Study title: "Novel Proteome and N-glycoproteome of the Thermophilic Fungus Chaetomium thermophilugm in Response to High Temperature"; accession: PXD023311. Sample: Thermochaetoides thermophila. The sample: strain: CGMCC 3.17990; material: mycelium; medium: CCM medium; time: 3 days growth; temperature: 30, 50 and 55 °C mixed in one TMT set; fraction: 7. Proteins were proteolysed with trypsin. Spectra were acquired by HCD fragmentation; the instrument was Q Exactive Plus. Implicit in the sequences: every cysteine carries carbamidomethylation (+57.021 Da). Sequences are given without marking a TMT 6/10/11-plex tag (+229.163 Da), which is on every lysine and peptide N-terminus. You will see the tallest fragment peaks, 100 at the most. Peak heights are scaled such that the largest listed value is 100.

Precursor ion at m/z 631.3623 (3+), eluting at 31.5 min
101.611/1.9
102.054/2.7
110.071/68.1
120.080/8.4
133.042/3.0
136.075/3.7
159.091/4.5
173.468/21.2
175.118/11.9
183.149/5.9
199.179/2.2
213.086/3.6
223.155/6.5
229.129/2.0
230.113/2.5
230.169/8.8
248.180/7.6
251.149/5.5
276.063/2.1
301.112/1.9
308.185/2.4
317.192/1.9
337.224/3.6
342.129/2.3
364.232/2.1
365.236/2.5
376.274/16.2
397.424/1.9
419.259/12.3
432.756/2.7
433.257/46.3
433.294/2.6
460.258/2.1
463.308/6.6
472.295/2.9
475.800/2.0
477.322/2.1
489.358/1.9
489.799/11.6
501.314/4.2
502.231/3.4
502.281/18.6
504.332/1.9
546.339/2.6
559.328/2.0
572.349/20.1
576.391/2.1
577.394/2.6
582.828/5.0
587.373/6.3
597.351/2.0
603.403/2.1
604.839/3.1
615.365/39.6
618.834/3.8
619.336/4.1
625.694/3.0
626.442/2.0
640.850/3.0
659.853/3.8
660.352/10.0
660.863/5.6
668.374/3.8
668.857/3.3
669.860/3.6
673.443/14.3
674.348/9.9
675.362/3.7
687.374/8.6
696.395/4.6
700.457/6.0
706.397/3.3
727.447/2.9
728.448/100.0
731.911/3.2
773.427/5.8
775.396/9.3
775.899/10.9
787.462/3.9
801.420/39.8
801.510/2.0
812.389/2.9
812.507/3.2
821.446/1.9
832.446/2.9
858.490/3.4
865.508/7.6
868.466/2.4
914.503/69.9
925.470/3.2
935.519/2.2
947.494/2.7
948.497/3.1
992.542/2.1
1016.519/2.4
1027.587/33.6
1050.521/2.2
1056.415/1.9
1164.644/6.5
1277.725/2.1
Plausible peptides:
* GNTLLHIINDAALAAR, probability 90%
Modifications: only the fixed ones | Molecular formula: C80[13C]4H143N24[15N]O24 | Error: -10.1 ppm | Explained intensity: 65% | Bond coverage: 12 of 15 | From protein: Putative UPF0507 protein (CTHT_0053300, G0SDX1) | Taxon: Chaetomium thermophilum
Assigned peaks: b5 728.45, y9 914.50, imm(H) 110.07, b6²⁺ 433.26, y8 801.42, b4 615.37, y10 1027.59, y6 572.35, b3 502.28, y1 175.12, b7²⁺ 489.80, whole tag 230.17, y7 687.37, b6 865.51, y11 1164.64, internal LH-CO 223.16, a4 587.37, a5 700.46, internal LH 251.15, y11²⁺ 582.83, b11²⁺ 696.40, y5 501.31, b12²⁺ 731.91, prec-NH3³⁺ 625.69, b8²⁺ 546.34, y12 1277.73, internal LLH 364.23, b4-H2O 597.35, y2-NH3 229.13, internal NDA 301.11, y3 317.19